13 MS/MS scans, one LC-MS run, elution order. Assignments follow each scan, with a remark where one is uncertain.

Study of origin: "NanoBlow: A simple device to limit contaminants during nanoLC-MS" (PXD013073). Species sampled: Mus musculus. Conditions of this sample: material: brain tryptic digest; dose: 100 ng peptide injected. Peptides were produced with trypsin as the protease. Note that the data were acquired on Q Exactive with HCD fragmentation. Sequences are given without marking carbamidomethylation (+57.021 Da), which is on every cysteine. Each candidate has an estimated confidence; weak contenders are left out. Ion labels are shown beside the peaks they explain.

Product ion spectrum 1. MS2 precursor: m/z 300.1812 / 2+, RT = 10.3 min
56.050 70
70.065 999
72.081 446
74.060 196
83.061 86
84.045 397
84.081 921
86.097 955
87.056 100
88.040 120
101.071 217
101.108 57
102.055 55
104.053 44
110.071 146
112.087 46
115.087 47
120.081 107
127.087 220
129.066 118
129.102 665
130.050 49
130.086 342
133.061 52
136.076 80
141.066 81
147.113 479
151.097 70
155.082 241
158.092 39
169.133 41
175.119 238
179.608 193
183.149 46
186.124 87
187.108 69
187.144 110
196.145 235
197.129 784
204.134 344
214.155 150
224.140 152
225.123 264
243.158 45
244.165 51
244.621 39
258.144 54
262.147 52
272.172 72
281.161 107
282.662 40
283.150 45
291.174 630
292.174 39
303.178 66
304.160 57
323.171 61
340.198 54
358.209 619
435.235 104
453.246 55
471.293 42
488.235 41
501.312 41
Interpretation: no peptide assigned

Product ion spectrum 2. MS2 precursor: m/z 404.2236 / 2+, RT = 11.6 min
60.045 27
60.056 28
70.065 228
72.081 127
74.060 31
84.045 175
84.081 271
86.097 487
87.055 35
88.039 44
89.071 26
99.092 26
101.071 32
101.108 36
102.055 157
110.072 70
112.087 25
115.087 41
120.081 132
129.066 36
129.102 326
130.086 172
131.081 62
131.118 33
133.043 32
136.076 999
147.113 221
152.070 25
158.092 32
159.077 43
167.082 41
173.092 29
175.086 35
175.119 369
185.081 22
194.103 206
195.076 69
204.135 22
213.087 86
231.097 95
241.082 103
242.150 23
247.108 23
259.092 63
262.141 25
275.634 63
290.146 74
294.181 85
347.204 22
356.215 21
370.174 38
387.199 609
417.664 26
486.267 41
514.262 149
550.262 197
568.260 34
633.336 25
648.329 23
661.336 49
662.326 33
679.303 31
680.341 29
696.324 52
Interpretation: unassigned

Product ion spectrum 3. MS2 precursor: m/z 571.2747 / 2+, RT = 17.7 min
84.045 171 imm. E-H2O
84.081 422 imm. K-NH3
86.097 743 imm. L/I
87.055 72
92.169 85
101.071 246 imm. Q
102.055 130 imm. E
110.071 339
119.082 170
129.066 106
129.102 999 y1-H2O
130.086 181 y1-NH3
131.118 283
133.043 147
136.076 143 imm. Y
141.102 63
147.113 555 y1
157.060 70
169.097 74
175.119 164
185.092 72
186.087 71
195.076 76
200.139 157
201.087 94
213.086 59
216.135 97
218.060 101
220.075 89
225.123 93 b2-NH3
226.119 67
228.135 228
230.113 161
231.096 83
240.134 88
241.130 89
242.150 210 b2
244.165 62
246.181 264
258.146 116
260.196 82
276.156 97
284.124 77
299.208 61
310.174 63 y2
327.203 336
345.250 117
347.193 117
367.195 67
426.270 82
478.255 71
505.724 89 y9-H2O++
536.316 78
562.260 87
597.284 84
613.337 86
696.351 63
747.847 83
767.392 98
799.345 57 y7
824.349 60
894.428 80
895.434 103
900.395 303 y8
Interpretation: LQTASDESYK (highly likely, 90%)
Molecular formula: C48H76N12O20; Calculated monoisotopic mass: 1140.5299 Da; Taxon: Mus musculus

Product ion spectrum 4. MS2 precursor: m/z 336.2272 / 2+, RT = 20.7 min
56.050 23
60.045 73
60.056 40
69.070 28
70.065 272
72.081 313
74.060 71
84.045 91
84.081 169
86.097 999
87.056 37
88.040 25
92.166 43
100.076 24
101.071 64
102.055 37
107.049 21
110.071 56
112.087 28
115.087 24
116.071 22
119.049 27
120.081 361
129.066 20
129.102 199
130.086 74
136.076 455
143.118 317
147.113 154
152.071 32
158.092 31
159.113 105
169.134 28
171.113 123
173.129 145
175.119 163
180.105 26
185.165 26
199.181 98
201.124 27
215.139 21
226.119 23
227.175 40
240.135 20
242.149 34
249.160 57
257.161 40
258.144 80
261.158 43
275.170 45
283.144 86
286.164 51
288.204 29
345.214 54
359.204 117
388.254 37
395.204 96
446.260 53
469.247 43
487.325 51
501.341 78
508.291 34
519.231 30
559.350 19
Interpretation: none found

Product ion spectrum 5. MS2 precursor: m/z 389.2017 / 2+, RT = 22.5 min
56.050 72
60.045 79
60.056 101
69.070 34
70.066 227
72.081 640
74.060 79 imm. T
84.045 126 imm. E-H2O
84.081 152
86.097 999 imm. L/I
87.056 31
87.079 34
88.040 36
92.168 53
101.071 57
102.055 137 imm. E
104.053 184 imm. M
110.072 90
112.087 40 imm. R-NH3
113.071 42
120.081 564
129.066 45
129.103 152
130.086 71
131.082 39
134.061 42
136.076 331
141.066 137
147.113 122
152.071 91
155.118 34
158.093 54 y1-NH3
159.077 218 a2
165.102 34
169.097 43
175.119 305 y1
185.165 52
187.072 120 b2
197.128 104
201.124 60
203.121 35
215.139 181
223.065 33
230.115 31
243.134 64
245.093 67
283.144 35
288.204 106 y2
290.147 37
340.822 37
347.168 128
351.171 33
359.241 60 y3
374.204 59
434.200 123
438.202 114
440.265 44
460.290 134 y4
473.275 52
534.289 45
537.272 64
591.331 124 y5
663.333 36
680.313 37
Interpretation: GEMTALR (more likely than not, 75%)

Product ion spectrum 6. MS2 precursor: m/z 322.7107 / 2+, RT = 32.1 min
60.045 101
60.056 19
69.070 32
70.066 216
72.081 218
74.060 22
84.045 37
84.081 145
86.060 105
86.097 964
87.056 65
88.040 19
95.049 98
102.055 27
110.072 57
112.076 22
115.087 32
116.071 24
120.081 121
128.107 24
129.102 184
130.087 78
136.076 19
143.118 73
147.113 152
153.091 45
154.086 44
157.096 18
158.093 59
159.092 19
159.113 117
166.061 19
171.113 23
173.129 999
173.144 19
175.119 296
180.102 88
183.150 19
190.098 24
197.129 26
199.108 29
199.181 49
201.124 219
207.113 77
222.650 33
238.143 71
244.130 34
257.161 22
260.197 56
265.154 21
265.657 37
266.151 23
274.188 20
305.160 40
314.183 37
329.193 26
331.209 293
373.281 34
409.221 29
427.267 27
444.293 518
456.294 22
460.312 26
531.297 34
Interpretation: no peptide assigned

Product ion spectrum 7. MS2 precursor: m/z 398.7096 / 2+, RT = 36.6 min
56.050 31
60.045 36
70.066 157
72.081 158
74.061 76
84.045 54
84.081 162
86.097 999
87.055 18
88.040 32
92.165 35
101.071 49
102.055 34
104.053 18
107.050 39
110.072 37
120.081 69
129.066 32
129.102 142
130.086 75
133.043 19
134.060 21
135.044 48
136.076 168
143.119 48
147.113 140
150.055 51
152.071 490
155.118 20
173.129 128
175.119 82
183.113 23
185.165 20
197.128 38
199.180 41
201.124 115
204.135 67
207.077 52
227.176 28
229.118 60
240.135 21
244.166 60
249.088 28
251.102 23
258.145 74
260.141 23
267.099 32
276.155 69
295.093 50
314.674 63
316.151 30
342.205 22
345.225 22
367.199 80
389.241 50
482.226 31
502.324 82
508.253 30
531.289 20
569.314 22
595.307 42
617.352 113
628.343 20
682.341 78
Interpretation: none found

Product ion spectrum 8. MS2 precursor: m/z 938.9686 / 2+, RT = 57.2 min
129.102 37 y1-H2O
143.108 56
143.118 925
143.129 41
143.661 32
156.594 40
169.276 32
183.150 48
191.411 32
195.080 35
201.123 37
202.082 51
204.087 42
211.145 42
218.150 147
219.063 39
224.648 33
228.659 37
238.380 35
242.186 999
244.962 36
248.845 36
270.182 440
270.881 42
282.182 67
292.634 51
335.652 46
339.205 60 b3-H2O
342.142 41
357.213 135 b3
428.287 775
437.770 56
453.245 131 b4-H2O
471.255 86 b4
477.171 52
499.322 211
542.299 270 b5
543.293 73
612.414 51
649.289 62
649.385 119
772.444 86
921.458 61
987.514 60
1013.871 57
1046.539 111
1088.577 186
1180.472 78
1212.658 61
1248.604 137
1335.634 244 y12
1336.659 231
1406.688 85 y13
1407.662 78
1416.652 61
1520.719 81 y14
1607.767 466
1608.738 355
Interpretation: DKLNAAFQGSFPNPENK (less likely, 35%)

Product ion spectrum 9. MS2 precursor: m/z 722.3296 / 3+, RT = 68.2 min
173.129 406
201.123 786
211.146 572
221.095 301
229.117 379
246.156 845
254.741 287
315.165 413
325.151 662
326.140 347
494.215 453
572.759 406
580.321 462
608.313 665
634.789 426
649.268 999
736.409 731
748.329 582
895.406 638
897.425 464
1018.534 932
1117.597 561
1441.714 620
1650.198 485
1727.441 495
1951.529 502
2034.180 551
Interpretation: no reliable match

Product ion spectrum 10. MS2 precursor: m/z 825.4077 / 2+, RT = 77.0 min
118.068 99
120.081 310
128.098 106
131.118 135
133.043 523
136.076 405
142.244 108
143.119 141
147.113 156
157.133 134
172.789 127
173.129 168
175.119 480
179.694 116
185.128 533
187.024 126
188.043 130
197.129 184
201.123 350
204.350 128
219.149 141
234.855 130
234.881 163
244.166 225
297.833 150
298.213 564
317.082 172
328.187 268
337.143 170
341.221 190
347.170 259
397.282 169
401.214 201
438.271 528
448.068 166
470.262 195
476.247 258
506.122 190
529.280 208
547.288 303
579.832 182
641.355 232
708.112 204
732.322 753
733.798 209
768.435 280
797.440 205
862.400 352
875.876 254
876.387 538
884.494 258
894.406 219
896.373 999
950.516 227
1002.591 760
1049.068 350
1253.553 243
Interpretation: unassigned

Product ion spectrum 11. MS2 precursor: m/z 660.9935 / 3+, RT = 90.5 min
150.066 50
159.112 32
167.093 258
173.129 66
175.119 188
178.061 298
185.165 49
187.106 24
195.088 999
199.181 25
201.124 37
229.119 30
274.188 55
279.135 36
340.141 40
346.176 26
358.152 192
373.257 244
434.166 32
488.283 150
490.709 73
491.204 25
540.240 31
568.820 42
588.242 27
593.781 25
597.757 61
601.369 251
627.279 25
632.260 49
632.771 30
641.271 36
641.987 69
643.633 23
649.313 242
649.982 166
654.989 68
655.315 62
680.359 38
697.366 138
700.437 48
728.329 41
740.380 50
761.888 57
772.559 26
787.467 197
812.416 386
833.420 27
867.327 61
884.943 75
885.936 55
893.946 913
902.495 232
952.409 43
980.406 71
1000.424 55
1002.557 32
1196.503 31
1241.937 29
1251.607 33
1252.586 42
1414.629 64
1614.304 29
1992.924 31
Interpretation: none found

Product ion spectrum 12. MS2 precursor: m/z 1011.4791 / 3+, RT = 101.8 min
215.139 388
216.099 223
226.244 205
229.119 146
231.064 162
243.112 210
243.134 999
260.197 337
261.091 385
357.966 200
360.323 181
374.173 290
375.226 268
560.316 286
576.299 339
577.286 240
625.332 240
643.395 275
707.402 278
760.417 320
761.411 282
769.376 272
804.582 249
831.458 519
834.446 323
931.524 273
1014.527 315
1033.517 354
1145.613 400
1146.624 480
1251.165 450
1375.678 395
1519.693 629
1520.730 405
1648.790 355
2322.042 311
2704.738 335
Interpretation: unassigned

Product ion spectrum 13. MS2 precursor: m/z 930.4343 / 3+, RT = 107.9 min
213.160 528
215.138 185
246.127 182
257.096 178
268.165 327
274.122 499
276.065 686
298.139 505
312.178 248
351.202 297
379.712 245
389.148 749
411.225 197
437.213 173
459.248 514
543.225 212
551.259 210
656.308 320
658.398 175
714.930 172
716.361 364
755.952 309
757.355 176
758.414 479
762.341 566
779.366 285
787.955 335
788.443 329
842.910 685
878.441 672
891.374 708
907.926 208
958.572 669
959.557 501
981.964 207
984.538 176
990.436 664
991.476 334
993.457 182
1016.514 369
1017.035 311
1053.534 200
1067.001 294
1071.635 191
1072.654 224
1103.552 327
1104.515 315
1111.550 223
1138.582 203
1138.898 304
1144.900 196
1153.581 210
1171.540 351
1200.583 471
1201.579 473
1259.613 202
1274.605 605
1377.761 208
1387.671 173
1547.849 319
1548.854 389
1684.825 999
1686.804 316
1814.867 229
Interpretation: no reliable match